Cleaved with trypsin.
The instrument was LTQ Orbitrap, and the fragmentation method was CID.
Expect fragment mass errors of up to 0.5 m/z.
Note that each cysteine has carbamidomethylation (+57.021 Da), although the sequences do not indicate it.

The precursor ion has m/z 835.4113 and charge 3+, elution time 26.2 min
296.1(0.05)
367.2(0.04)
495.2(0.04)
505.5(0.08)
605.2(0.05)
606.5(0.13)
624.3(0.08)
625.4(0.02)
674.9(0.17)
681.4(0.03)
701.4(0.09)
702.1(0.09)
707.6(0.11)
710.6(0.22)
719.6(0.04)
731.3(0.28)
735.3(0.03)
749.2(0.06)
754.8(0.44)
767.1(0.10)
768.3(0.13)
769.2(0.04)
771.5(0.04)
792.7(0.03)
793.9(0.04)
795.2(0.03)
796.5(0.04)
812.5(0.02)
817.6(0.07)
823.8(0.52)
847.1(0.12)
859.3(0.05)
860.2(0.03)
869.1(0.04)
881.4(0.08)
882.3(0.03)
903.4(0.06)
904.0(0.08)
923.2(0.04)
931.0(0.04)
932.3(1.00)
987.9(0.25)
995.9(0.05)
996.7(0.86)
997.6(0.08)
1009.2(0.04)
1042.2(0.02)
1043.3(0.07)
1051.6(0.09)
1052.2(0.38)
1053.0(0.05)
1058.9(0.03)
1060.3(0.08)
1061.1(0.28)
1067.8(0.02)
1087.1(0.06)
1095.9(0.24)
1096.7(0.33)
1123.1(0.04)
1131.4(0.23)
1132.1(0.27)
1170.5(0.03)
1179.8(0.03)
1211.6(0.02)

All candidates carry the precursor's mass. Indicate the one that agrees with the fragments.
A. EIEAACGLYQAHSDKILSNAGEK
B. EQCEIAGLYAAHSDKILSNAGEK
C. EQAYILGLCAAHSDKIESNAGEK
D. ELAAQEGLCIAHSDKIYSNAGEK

D, which is ELAAQEGLCIAHSDKIYSNAGEK.

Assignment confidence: confident
What each peak is:
605.2 → y6
768.3 → y7
881.4 → y8
505.5 → y9(2+)
1211.6 → y11
606.5 → y11(2+)
674.9 → y12(2+)
710.6 → y13(2+)
767.1 → y14(2+)
847.1 → y15(2+)
903.4 → y16(2+)
932.3 → y17(2+)
996.7 → y18(2+)
707.6 → y19(3+)
1095.9 → y20(2+)
731.3 → y20(3+)
1131.4 → y21(2+)
754.8 → y21(3+)
869.1 → b16(2+)
296.1 → b3-H2O
367.2 → b4-H2O
495.2 → b5-H2O
624.3 → b6-H2O
681.4 → b7-H2O
625.4 → b6-H2O isotope
769.2 → y7 isotope
882.3 → y8 isotope